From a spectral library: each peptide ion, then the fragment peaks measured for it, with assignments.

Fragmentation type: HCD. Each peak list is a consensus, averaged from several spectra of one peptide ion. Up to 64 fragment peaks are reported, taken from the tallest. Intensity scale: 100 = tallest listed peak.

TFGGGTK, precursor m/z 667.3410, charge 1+
* [52.224,6.4]
* [74.061,26.3] <a1>
* [84.081,39.6] <immonium K-NH3>
* [91.058,11.3]
* [120.081,12.3] <immonium F>
* [129.102,68.2] <y1-H2O>
* [130.086,31.8]
* [131.081,8.5] <int. GT-CO>
* [134.431,6.6]
* [147.113,36.5] <y1>
* [159.076,7.9] <int. GT>
* [159.994,7.0]
* [165.882,6.8]
* [167.055,7.6]
* [183.575,6.9]
* [201.074,7.3]
* [216.098,7.7] <int. GGT>
* [221.128,100.0] <a2>
* [230.148,12.3] <y2-H2O>
* [245.124,11.3]
* [248.160,33.3] <y2>
* [249.123,25.2] <b2>
* [255.109,28.4]
* [273.119,12.7] <int. GGGT>
* [305.181,40.7] <y3>
* [312.998,6.8]
* [322.259,6.9]
* [362.202,14.8] <y4>
* [384.185,10.7]
* [412.353,7.8]
* [419.224,72.5] <y5>
* [458.394,7.8]
* [566.293,10.1] <y6>
Probability: 99%

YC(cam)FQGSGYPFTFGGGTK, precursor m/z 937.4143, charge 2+
* [133.042,1.8] <immonium C(cam)>
* [136.075,35.0] <immonium Y>
* [147.112,2.0] <y1>
* [165.102,2.8]
* [181.096,45.4]
* [207.112,3.7]
* [217.132,2.0]
* [219.013,1.3]
* [233.091,3.6]
* [248.158,1.4] <y2>
* [250.960,1.4]
* [276.132,11.3] <int. FQ>
* [280.109,6.0]
* [296.105,13.1] <a2>
* [305.182,1.5] <y3>
* [307.073,14.4]
* [313.114,2.4]
* [324.100,78.2] <b2>
* [326.099,5.7]
* [328.165,3.2]
* [333.154,2.5] <int. FQG>
* [349.150,1.5]
* [362.202,7.3] <y4>
* [380.158,17.6]
* [402.176,2.7]
* [419.223,30.4] <y5>
* [430.168,2.2]
* [436.165,10.5] <int. C(cam)FQ>
* [448.178,2.3]
* [471.167,12.8] <b3>
* [476.174,5.6]
* [488.193,3.6]
* [493.184,1.7] <int. C(cam)FQG>
* [566.291,22.3] <y6>
* [599.221,2.6] <b4>
* [611.234,1.7]
* [612.263,2.0]
* [639.234,2.1]
* [657.254,2.4]
* [667.337,20.4] <y7>
* [693.319,2.4] <y14-H2O 2+>
* [726.254,2.1] <b6-NH3>
* [758.842,1.9]
* [814.407,3.6] <y8>
* [893.453,2.6] <y9-H2O>
* [894.440,4.4] <y9-NH3>
* [911.458,100.0] <y9>
* [946.357,3.2]
* [963.362,2.6] <b8>
* [1074.525,12.2] <y10>
* [1131.541,24.7] <y11>
* [1218.574,19.7] <y12>
* [1258.590,3.3]
* [1275.306,3.1]
* [1275.598,60.2] <y13>
* [1310.799,2.2]
* [1385.639,3.6] <y14-H2O>
* [1386.631,16.4] <y14-NH3>
* [1403.651,10.3] <y14>
* [1405.690,3.0]
* [1469.019,2.3]
* [1516.684,2.6]
* [1550.715,26.1] <y15>
* [1553.748,2.7]
Probability: 99%

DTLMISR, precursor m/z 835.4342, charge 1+
* [140.343,2.5]
* [144.065,4.9]
* [158.092,5.2]
* [174.223,3.6]
* [174.701,9.3]
* [175.117,22.8] <y1>
* [189.086,4.1] <a2>
* [190.085,3.6]
* [199.070,10.3]
* [217.080,10.2] <b2>
* [231.765,3.7]
* [235.669,3.6]
* [245.125,7.2] <int. LM>
* [262.148,5.5] <y2>
* [283.136,4.5]
* [301.082,4.1]
* [312.155,40.2]
* [319.789,4.4]
* [330.162,32.6] <b3>
* [358.204,9.6]
* [461.203,24.1] <b4>
* [506.270,4.7] <y4>
* [703.606,6.1]
* [720.402,100.0] <y6>
* [791.408,6.6]
* [817.416,18.9] <prec-H2O>
* [818.403,27.8] <prec-NH3>
Probability: 99%